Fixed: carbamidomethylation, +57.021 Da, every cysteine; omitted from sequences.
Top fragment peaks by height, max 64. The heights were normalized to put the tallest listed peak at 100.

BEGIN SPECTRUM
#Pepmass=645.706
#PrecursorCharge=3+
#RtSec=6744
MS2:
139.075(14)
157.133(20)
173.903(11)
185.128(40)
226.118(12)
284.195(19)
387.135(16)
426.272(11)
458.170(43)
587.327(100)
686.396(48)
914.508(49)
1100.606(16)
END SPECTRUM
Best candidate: ALVALAAPQSVDLVGNQIR [very likely, 90%]
Modifications: none
Chemical formula: C85H147N25O26
Cleavages seen: 6 of 18
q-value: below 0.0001
From protein: Uncharacterized protein (CHLRE_11g479250v5, A0A2K3D8J9)
Position in protein: 430-448
Taxon: Chlamydomonas reinhardtii
Measured neutral mass: 1934.096 Da
Marked peaks:
587.327: y5
914.508: y8
686.396: y6
185.128: b2
157.133: a2
284.195: b3
1100.606: y10
226.118: int PQ

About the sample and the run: The material is from Chlamydomonas reinhardtii. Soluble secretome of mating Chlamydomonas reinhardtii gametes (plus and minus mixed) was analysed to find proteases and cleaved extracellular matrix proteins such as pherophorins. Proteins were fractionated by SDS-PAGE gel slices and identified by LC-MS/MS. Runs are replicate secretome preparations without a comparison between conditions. Sample details: material: soluble secretome of mating gametes; extract: SDS-PAGE gel slice, tryptic digest. Protease for the digest: trypsin. Data acquired on Orbitrap Fusion.